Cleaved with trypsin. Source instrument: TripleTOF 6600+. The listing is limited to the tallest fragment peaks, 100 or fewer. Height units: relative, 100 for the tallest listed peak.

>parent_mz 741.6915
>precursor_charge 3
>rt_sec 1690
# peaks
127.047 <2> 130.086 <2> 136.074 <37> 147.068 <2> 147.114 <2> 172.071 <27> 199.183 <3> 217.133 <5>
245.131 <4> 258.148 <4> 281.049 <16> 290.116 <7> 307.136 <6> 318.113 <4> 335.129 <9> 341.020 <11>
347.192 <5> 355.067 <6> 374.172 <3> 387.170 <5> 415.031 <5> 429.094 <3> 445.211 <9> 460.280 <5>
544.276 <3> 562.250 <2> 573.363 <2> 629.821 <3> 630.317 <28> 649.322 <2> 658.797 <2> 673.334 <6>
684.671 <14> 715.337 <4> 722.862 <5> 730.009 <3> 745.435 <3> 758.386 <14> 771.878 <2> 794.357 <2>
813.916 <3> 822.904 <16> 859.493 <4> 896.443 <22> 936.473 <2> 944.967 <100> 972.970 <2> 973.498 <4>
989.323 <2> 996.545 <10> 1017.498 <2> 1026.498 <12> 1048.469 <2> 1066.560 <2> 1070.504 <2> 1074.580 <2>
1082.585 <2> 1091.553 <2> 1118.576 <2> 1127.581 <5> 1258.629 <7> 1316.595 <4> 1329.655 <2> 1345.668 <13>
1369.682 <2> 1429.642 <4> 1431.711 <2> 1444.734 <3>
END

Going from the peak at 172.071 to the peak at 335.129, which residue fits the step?
The distance between the peaks is 163.058, which fits the residue mass of tyrosine (Y), 163.063.

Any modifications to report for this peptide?
No, none to report.

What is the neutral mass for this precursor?
Neutral mass: 2222.053 Da; formula: (m/z − 1.00728) × 3.

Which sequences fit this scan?
GNYPFEAVSMMHNTAIIAEK
Assignment confidence: firm, 99%

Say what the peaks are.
{"944.967": "y17^2", "136.074": "imm(Y)", "630.317": "y17^3", "172.071": "b2", "896.443": "y16^2", "822.904": "y15^2", "758.386": "y14^2", "684.671": "y18^3", "1345.668": "y12", "1026.498": "y18^2", "996.545": "y9", "335.129": "b3", "445.211": "internal-PFEA", "1258.629": "y11", "307.136": "a3", "673.334": "y12^2", "1127.581": "y10", "347.192": "y3", "460.280": "y4", "722.862": "y13^2", "258.148": "y2-H2O", "318.113": "b3-NH3", "859.493": "y8", "1444.734": "y13", "374.172": "internal-PFE", "544.276": "internal-PFEAV", "629.821": "y11^2", "745.435": "y7", "813.916": "y15-H2O^2", "130.086": "y1-NH3", "147.114": "y1", "573.363": "y5", "936.473": "y17-NH3^2", "1017.498": "y18-H2O^2"}